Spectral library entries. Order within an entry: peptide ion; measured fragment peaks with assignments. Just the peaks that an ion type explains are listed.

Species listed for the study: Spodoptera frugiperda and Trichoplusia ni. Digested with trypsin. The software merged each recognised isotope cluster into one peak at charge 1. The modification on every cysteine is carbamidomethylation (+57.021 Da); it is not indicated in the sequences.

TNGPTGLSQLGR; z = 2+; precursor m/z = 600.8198
127.087	175	internal GP-CO
155.082	154	internal GP
158.092	82	y1-NH3
171.113	159	internal GL
173.129	457	internal LS-CO
175.119	420	y1
199.071	104	b2-NH3
199.108	99	internal PT
201.123	174	internal LS
216.098	399	b2
232.141	251	y2
255.109	101	b3-H2O
256.130	115	internal GPT
273.119	112	b3
345.224	164	y3
473.284	155	y4
560.316	941	y5
673.399	363	y6
730.421	999	y7
813.461	81	y8-H2O
831.469	572	y8
928.522	635	y9
967.533	88	y10-H2O
985.543	635	y10
1099.589	128	y11
Confidence in the match: confident

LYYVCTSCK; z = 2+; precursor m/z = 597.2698
129.102	97	y1-H2O
130.086	49	y1-NH3
133.043	74	immonium C(cam)
136.076	999	immonium Y
147.113	87	y1
249.160	499	a2
277.155	187	b2
307.143	149	y2
394.176	139	y3
423.170	31	internal YVC
495.223	119	y4
638.230	26	y5-NH3
655.253	249	y5
754.321	145	y6
917.384	179	y7
1080.451	36	y8
Confidence in the match: confident